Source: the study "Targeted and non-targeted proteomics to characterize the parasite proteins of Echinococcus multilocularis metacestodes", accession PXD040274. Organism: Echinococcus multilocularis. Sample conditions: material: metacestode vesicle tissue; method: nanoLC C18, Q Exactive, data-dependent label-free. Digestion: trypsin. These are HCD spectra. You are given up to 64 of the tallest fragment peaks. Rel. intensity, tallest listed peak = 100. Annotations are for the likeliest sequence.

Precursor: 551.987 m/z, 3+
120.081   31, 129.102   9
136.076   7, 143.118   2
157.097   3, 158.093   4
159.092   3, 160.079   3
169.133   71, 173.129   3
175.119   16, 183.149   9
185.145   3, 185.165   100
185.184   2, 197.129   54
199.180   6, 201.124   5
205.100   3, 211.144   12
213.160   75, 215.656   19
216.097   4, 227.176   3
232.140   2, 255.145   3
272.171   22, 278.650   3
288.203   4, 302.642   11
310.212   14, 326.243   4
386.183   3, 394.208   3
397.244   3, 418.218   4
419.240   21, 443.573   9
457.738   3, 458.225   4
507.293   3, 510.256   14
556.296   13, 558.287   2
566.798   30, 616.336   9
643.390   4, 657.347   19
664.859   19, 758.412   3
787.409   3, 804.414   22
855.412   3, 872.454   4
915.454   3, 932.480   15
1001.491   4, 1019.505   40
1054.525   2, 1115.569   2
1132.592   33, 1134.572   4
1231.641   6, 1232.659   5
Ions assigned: 120.08 imm(F) | 158.09 y1-NH3 | 169.13 internal PV-CO | 173.13 internal LS-CO | 175.12 y1 | 183.15 internal LP-CO | 185.17 a2 | 197.13 internal PV | 201.12 internal LS | 211.14 internal LP | 213.16 b2 | 216.10 internal SQ | 255.15 y2-NH3 | 272.17 y2 | 278.65 y4²⁺ | 310.21 internal VLP | 326.24 b3 | 386.18 internal FTH | 397.24 internal PVLS | 419.24 y3 | 443.57 y11³⁺ | 457.74 y7-H2O²⁺ | 458.23 y7-NH3²⁺ | 510.26 y8²⁺ | 556.30 y4 | 558.29 y9-NH3²⁺ | 566.80 y9²⁺ | 616.34 y10²⁺ | 657.35 y5 | 664.86 y11²⁺ | 804.41 y6 | 915.45 y7-NH3 | 932.48 y7 | 1001.49 y8-H2O | 1019.51 y8 | 1115.57 y9-NH3 | 1132.59 y9
Candidate: LVLPVLSQFTHFPR, very strong
PTMs: none
Share of listed intensity explained: 85%
Backbone bonds with an ion: 12 of 13
Precursor neutral mass: 1652.939 Da
Order not shown by the fragments: L1-V2